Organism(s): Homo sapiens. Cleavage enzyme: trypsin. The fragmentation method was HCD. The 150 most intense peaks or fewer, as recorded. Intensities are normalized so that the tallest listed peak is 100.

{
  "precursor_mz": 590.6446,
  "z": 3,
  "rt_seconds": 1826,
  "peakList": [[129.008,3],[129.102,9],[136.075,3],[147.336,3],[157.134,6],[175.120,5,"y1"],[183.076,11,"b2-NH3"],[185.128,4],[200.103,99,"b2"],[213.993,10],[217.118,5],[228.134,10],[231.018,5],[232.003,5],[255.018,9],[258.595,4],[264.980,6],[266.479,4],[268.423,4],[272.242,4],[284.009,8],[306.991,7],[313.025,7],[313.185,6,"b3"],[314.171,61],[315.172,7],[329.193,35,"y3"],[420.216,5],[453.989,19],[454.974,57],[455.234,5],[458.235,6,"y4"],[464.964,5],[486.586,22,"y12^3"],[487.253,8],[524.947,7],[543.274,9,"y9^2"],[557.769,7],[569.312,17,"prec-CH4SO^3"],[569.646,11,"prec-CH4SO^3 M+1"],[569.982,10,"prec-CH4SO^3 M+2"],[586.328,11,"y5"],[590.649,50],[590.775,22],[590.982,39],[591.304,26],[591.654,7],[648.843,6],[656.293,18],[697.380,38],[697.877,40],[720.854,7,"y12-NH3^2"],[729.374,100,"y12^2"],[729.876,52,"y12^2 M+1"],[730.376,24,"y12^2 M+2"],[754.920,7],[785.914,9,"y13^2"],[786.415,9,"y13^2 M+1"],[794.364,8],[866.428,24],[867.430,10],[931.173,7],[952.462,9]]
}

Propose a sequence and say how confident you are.
* AQIPKM(ox)EQELKEPGR, probability 0.99